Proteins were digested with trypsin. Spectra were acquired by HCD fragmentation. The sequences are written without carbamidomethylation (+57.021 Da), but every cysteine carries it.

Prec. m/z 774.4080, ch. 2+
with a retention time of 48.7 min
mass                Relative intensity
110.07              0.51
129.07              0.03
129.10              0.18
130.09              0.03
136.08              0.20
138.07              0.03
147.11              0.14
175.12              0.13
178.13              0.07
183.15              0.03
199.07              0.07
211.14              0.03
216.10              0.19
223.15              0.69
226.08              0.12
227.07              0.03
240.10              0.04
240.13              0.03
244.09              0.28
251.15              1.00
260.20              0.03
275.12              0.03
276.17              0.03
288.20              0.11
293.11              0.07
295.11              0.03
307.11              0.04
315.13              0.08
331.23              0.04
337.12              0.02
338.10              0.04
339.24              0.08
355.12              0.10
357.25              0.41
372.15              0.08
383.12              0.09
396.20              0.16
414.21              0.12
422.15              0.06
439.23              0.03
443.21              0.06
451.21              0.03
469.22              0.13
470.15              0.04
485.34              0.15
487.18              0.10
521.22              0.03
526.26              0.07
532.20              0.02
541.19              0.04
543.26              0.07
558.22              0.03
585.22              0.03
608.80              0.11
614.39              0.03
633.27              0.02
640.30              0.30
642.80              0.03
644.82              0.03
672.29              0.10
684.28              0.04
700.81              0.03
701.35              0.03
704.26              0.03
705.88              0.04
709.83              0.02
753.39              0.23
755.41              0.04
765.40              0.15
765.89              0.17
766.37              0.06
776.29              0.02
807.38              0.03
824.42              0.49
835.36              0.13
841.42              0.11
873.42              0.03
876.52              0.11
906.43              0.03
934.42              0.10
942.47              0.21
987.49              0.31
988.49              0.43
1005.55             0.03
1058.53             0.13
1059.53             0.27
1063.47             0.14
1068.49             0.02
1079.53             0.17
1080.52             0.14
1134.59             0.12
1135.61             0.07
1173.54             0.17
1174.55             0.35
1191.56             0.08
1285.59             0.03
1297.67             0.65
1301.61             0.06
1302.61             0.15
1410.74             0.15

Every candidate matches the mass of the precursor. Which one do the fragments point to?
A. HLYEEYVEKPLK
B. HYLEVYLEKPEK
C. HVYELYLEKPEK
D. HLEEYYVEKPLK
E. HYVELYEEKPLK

The answer is HLYEEYVEKPLK, option A.

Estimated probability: 0.99
What each peak is: 147.11 -> y1; 260.20 -> y2; 357.25 -> y3; 485.34 -> y4; 614.39 -> y5; 876.52 -> y7; 1005.55 -> y8; 1134.59 -> y9; 1297.67 -> y10; 1410.74 -> y11; 705.88 -> y11++; 251.15 -> b2; 414.21 -> b3; 543.26 -> b4; 672.29 -> b5; 835.36 -> b6; 934.42 -> b7; 1063.47 -> b8; 1191.56 -> b9; 644.82 -> b10++; 701.35 -> b11++; 129.10 -> y1-H2O; 130.09 -> y1-NH3; 339.24 -> y3-H2O; 396.20 -> b3-H2O; 1173.54 -> b9-H2O; 1174.55 -> b9-NH3; 223.15 -> a2; 906.43 -> a7; 765.40 -> precursor-H2O++; 765.89 -> precursor-NH3++; 183.15 -> internal PL-CO; 211.14 -> internal PL; 293.11 -> internal YE; 521.22 -> internal EEYV; 585.22 -> internal YEEY; 110.07 -> imm. H; 136.08 -> imm. Y